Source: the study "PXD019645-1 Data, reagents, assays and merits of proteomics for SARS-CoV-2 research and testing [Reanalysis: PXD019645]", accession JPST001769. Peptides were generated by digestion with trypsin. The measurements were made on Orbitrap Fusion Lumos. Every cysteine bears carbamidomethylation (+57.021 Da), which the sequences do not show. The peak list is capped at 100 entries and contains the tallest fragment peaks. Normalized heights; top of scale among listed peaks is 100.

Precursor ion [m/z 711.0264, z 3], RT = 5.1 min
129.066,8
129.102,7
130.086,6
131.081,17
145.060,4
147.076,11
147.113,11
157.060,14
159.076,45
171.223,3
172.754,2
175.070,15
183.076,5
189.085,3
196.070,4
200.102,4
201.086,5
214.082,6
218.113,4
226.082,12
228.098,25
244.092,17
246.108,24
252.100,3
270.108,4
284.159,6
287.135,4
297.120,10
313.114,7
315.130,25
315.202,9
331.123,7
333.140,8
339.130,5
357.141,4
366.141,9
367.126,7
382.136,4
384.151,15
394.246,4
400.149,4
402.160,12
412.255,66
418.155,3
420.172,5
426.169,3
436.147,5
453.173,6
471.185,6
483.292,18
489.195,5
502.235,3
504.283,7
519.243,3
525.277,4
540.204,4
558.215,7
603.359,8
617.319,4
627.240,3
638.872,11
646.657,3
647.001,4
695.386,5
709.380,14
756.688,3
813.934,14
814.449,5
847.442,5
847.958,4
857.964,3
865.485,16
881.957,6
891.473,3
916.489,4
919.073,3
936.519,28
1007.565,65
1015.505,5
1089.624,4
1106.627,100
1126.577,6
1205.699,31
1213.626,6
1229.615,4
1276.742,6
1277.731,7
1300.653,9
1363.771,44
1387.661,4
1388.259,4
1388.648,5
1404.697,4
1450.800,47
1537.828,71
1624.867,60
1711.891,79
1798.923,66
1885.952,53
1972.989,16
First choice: TGSSSSSSSSAVVAARPEAPPAK (0.99)
Modifications: none
Elemental formula: C87H147N27O35
Error: +1.0 ppm
Explained intensity: 78%
Observed mass: 2130.057 Da
Marked peaks: y1-18 at 129.102, y1-17 at 130.086, a2 at 131.081, int GS at 145.060, int SS-28 at 147.076, y1 at 147.113, int SS-18 at 157.060, b2 at 159.076, int SS at 175.070, int EA-18 at 183.076, int EA at 201.086, a3 at 218.113, b3-18 at 228.098, b3 at 246.108, b4-18 at 315.130, y3 at 315.202, b4 at 333.140, y4-18 at 394.246, b5-18 at 402.160, y4 at 412.255, b5 at 420.172, y5 at 483.292, b6-18 at 489.195, y10^2 at 504.283, y12^2 at 603.359, y13^2 at 638.872, y7 at 709.380, y18-18^2 at 847.442, y8 at 865.485, y9 at 936.519, y10 at 1007.565, y22^2 at 1015.505, y11 at 1106.627, y12 at 1205.699, y13 at 1276.742, y14 at 1363.771, y15 at 1450.800, y16 at 1537.828, y17 at 1624.867, y18 at 1711.891, y19 at 1798.923, y20 at 1885.952, y21 at 1972.989